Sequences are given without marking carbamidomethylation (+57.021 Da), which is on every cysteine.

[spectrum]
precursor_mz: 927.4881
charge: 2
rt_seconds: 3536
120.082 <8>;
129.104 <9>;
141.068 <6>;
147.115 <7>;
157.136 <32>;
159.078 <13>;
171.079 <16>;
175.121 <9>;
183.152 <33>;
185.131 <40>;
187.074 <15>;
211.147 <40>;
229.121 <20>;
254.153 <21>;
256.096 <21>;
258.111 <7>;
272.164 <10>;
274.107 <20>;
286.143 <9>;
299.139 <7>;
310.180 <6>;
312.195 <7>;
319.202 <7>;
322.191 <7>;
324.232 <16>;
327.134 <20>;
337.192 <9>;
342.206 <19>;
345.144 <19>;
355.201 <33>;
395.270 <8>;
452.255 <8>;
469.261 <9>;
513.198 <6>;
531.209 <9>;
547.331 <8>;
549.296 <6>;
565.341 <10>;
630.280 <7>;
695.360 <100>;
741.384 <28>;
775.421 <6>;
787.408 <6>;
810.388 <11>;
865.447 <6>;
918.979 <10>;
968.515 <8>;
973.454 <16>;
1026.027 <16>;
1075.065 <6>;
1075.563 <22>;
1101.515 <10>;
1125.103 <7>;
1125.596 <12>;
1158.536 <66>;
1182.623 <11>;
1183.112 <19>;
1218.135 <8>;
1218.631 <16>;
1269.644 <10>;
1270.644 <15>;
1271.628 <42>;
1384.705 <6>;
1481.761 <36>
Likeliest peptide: ALSTPIIGQYDPEFFR - high, 99%
Precursor mass error: +13.9 ppm
Bond coverage: 13 of 15
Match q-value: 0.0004
Protein: Alanine--glyoxylate aminotransferase family protein (RAK27_04655, A0AAW9JQS2)
Position in protein: 27-42
Residues whose order the peaks leave open: A1-L2, P12-E13
Labelled peaks:
y1 175.121
y2 322.191
y3 469.261
y5 695.360
y6 810.388
y7 973.454
y8 1101.515
y9 1158.536
y10 1271.628
y11 1384.705
y12 1481.761
y12 2+ 741.384
b2 185.131
b3 272.164
b3-H2O 254.153
b4-H2O 355.201
b5-H2O 452.255
b6-H2O 565.341
a2 157.136
prec-NH3 2+ 918.979
int(PI-CO) 183.152
int(PI) 211.147
int(STP) 286.143
int(TPI) 312.195
int(PII) 324.232
imm. F 120.082

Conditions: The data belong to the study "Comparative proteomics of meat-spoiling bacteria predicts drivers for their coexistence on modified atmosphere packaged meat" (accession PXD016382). Conditions of this sample: material: bacterial cells; medium: meat simulation medium; time: exponential growth phase. The proteins were cleaved with trypsin. Instrument and fragmentation method: Q Exactive HF-X, HCD.